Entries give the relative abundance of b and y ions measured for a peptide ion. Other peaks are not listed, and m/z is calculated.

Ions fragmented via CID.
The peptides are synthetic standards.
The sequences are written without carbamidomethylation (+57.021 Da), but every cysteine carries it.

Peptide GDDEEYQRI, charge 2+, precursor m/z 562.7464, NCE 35
1) 173.056 | 15 = b2+
2) 288.083 | 538 = b3+
3) 288.203 | 538 = y2+
4) 290.166 | 2 = y4++
5) 354.687 | 3 = y5++
6) 416.262 | 440 = y3+
7) 417.125 | 224 = b4+
8) 419.209 | 13 = y6++
9) 476.722 | 228 = y7++
10) 497.199 | 999 = b8++
11) 534.236 | 34 = y8++
12) 546.168 | 391 = b5+
13) 579.325 | 707 = y4+
14) 708.367 | 386 = y5+
15) 709.231 | 333 = b6+
16) 837.290 | 354 = b7+
17) 837.410 | 354 = y6+
18) 952.437 | 49 = y7+
19) 993.391 | 163 = b8+

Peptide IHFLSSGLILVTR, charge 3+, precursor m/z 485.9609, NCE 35
1) 138.587 | 1 = y2++
2) 175.119 | 83 = y1+
3) 188.121 | 4 = y3++
4) 244.663 | 121 = y4++
5) 251.150 | 20 = b2+
6) 256.155 | 4 = b4++
7) 276.167 | 224 = y2+
8) 301.205 | 274 = y5++
9) 343.187 | 7 = b6++
10) 357.747 | 39 = y6++
11) 371.698 | 23 = b7++
12) 375.235 | 999 = y3+
13) 386.258 | 13 = y7++
14) 398.219 | 21 = b3+
15) 428.240 | 449 = b8++
16) 429.774 | 25 = y8++
17) 488.319 | 1 = y4+
18) 511.303 | 41 = b4+
19) 529.832 | 2 = y10++
20) 541.324 | 859 = b10++
21) 590.858 | 340 = b11++
22) 598.335 | 28 = b5+
23) 601.403 | 277 = y5+
24) 603.366 | 34 = y11++
25) 641.382 | 189 = b12++
26) 685.367 | 22 = b6+
27) 714.487 | 8 = y6+
28) 742.388 | 92 = b7+
29) 771.509 | 2 = y7+
30) 855.472 | 660 = b8+
31) 858.541 | 4 = y8+
32) 945.573 | 1 = y9+
33) 968.556 | 198 = b9+
34) 1081.641 | 4 = b10+

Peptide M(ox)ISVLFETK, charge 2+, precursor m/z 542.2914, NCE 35
1) 248.160 | 83 = y2+
2) 261.127 | 241 = b2+
3) 319.181 | 4 = y5++
4) 348.159 | 82 = b3+
5) 377.203 | 79 = y3+
6) 412.232 | 13 = y7++
7) 447.227 | 37 = b4+
8) 524.271 | 279 = y4+
9) 560.311 | 48 = b5+
10) 637.356 | 240 = y5+
11) 707.380 | 36 = b6+
12) 736.424 | 173 = y6+
13) 823.456 | 999 = y7+
14) 836.422 | 52 = b7+
15) 936.540 | 29 = y8+
16) 937.470 | 32 = b8+

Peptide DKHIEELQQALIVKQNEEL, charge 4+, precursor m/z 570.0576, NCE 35
1) 191.098 | 2 = b3++
2) 208.443 | 1 = b5+++
3) 244.129 | 21 = b2+
4) 251.457 | 3 = b6+++
5) 261.145 | 127 = y2+
6) 289.152 | 5 = b7+++
7) 312.161 | 5 = b5++
8) 374.524 | 19 = b9+++
9) 376.682 | 7 = b6++
10) 381.188 | 10 = b3+
11) 390.187 | 20 = y3+
12) 398.203 | 119 = b10+++
13) 430.230 | 67 = y7++
14) 433.224 | 45 = b7++
15) 435.898 | 135 = b11+++
16) 473.593 | 166 = b12+++
17) 486.772 | 224 = y8++
18) 494.272 | 45 = b4+
19) 497.254 | 61 = b8++
20) 504.230 | 202 = y4+
21) 506.616 | 71 = b13+++
22) 543.314 | 77 = y9++
23) 549.314 | 70 = b14+++
24) 561.283 | 999 = b9++
25) 578.832 | 16 = y10++
26) 592.000 | 34 = b15+++
27) 596.801 | 245 = b10++
28) 623.315 | 31 = b5+
29) 630.014 | 154 = b16+++
30) 632.289 | 52 = y5+
31) 642.862 | 25 = y11++
32) 653.344 | 667 = b11++
33) 673.029 | 728 = b17+++
34) 678.700 | 87 = y17+++
35) 706.891 | 222 = y12++
36) 709.886 | 294 = b12++
37) 752.357 | 15 = b6+
38) 759.420 | 282 = b13++
39) 760.384 | 219 = y6+
40) 763.433 | 12 = y13++
41) 823.467 | 69 = b14++
42) 859.452 | 90 = y7+
43) 865.441 | 7 = b7+
44) 887.497 | 26 = b15++
45) 892.475 | 3 = y15++
46) 944.518 | 34 = b16++
47) 972.536 | 55 = y8+
48) 993.500 | 6 = b8+
49) 1017.547 | 6 = y17++
50) 1073.561 | 1 = b18++
51) 1085.620 | 10 = y9+
52) 1121.559 | 1 = b9+
53) 1192.596 | 2 = b10+
54) 1305.680 | 1 = b11+
55) 1418.764 | 1 = b12+

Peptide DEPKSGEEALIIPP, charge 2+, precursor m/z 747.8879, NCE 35
1) 213.123 | 99 = y2+
2) 245.077 | 15 = b2+
3) 326.207 | 37 = y3+
4) 342.130 | 9 = b3+
5) 372.164 | 9 = b7++
6) 439.292 | 30 = y4+
7) 470.225 | 27 = b4+
8) 472.204 | 25 = b9++
9) 528.746 | 29 = b10++
10) 552.376 | 35 = y5+
11) 557.257 | 20 = b5+
12) 577.327 | 46 = y11++
13) 585.288 | 87 = b11++
14) 614.278 | 86 = b6+
15) 623.413 | 41 = y6+
16) 690.356 | 753 = b13++
17) 690.374 | 753 = y13++
18) 872.363 | 16 = b8+
19) 881.498 | 30 = y8+
20) 938.519 | 19 = y9+
21) 943.400 | 44 = b9+
22) 1025.551 | 6 = y10+
23) 1056.484 | 42 = b10+
24) 1153.646 | 4 = y11+
25) 1169.568 | 68 = b11+
26) 1250.699 | 18 = y12+
27) 1282.652 | 999 = b12+
28) 1379.705 | 54 = b13+
29) 1379.742 | 54 = y13+

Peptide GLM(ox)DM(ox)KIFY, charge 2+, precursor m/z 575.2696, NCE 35
1) 171.113 | 7 = b2+
2) 182.081 | 254 = y1+
3) 318.148 | 45 = b3+
4) 329.150 | 707 = y2+
5) 411.198 | 82 = b7++
6) 416.699 | 6 = y6++
7) 433.175 | 32 = b4+
8) 442.234 | 19 = y3+
9) 484.733 | 985 = b8++
10) 490.217 | 384 = y7++
11) 570.329 | 6 = y4+
12) 580.211 | 18 = b5+
13) 708.305 | 88 = b6+
14) 717.364 | 48 = y5+
15) 821.390 | 999 = b7+
16) 832.391 | 165 = y6+
17) 968.458 | 880 = b8+
18) 979.426 | 66 = y7+

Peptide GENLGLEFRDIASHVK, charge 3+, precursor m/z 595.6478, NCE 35
1) 187.071 | 23 = b2+
2) 235.640 | 1 = y4++
3) 246.181 | 6 = y2+
4) 271.158 | 2 = y5++
5) 301.114 | 55 = b3+
6) 327.700 | 4 = y6++
7) 383.240 | 4 = y3+
8) 385.214 | 2 = y7++
9) 414.198 | 81 = b4+
10) 463.264 | 31 = y8++
11) 470.272 | 24 = y4+
12) 471.220 | 14 = b5+
13) 508.762 | 24 = b9++
14) 536.799 | 85 = y9++
15) 541.309 | 77 = y5+
16) 566.275 | 24 = b10++
17) 584.304 | 223 = b6+
18) 601.320 | 56 = y10++
19) 622.817 | 33 = b11++
20) 654.393 | 9 = y6+
21) 657.862 | 75 = y11++
22) 658.336 | 57 = b12++
23) 686.373 | 999 = y12++
24) 701.852 | 3 = b13++
25) 713.346 | 8 = b7+
26) 742.915 | 204 = y13++
27) 769.420 | 19 = y7+
28) 770.381 | 27 = b14++
29) 799.936 | 563 = y14++
30) 819.915 | 31 = b15++
31) 860.415 | 4 = b8+
32) 864.457 | 2 = y15++
33) 925.521 | 1 = y8+
34) 1016.516 | 1 = b9+
35) 1072.590 | 1 = y9+
36) 1131.543 | 6 = b10+
37) 1244.627 | 1 = b11+
38) 1315.664 | 1 = b12+